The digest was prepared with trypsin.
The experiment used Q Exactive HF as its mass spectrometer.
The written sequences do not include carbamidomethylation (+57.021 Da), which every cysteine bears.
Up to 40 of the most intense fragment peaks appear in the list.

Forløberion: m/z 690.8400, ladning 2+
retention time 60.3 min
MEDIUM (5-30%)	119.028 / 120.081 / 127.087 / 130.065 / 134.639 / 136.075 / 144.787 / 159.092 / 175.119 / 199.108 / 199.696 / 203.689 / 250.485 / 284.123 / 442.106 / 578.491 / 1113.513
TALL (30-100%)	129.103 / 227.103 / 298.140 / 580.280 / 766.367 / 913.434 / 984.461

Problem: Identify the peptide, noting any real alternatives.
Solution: LGPEAFWFNSGR
ID confidence: 99%

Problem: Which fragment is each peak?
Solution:
| m/z | ion |
|---|---|
| 120.08 | imm F |
| 159.09 | imm W |
| 175.12 | y1 |
| 199.11 | internal-PE-CO |
| 227.10 | internal-PE |
| 284.12 | internal-GPE |
| 298.14 | internal-PEA |
| 580.28 | y5 |
| 766.37 | y6 |
| 913.43 | y7 |
| 984.46 | y8 |
| 1113.51 | y9 |

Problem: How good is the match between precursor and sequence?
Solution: Calculated m/z 690.8384 implies an error of +2.3 ppm.

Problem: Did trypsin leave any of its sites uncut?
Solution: There are none.

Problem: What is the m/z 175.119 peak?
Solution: Assignment for m/z 175.119: y1, i.e. the last residue (R), charge 1+.

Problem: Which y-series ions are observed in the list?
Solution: y1, y5, y6, y7, y8 and y9.